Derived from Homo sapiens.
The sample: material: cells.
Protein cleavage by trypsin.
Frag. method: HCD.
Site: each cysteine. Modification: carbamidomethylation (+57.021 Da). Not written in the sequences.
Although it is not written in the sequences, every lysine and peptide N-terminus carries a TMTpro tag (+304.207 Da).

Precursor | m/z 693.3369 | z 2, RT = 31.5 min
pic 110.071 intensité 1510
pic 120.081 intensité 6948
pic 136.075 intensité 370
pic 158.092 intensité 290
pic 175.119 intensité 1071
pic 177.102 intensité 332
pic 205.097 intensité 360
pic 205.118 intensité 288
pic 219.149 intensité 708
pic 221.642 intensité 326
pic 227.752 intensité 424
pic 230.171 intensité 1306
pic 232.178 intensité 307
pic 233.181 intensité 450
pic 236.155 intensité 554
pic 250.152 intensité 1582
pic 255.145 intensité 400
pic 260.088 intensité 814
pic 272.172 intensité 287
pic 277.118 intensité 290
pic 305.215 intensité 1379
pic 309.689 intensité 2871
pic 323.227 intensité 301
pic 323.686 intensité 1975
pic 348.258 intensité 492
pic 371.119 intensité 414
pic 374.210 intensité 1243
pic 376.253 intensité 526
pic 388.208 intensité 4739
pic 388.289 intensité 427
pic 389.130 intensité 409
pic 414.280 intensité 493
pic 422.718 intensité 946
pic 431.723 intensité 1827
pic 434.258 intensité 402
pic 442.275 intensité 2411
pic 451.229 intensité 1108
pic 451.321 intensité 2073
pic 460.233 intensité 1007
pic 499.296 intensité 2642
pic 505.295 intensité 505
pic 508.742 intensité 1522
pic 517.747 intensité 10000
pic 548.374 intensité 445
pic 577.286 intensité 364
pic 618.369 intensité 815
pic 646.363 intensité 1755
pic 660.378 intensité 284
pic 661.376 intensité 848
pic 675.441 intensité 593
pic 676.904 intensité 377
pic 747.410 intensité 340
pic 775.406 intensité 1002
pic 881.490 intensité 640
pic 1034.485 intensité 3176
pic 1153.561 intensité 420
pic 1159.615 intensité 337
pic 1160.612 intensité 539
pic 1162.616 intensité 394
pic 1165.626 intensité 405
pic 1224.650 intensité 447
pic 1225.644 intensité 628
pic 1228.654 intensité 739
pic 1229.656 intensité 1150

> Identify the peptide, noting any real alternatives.
1. HGFESGDFVS (confidence 99%)

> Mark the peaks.
y2 205.12; b1 442.28; b2 499.30; b3 646.36; b4 775.41; b5^2 431.72; b6^2 460.23; b7 1034.49; b7^2 517.75; b5-H2O^2 422.72; b6-H2O^2 451.23; b7-H2O^2 508.74; a1 414.28; a3 618.37; a4 747.41; internal GF-CO 177.10; internal GF 205.10; internal SGD 260.09; internal FE 277.12; internal ESGD 389.13; imm(H) 110.07; imm(F) 120.08; whole tag 305.22